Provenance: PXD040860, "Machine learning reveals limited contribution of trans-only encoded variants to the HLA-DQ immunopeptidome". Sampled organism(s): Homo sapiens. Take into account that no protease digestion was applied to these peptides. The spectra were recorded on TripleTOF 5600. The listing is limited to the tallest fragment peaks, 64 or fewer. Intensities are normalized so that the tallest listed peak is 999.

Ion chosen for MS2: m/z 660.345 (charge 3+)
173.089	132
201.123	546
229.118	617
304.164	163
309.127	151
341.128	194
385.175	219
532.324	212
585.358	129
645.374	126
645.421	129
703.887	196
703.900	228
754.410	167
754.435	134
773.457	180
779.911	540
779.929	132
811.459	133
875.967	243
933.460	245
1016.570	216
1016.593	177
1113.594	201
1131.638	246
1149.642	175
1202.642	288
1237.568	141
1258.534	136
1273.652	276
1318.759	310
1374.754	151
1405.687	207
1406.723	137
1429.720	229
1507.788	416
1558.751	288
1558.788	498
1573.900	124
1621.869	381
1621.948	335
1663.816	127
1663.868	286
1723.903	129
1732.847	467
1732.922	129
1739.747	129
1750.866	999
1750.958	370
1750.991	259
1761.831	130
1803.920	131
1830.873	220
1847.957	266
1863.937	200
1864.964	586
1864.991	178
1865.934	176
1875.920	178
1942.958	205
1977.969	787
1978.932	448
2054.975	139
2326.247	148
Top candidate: IDENTGSIKVFRSLDRE - 90%
Mods: none
Explained intensity: 23%
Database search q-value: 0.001
From protein: Desmocollin-2 (DSC2, Q02487)
Organism: Homo sapiens
Neutral mass: 1978.013 Da
Peak annotations: y2 304.164 | y9 1149.642 | y12++ 703.887 | y13++ 754.410 | y14 1621.869 | y15++ 875.967 | y16 1865.934 | y16++ 933.460 | b2 229.118 | y9-H2O 1131.638 | y15-H2O 1732.922 | y16-H2O 1847.957 | b13-H2O 1429.720 | a2 201.123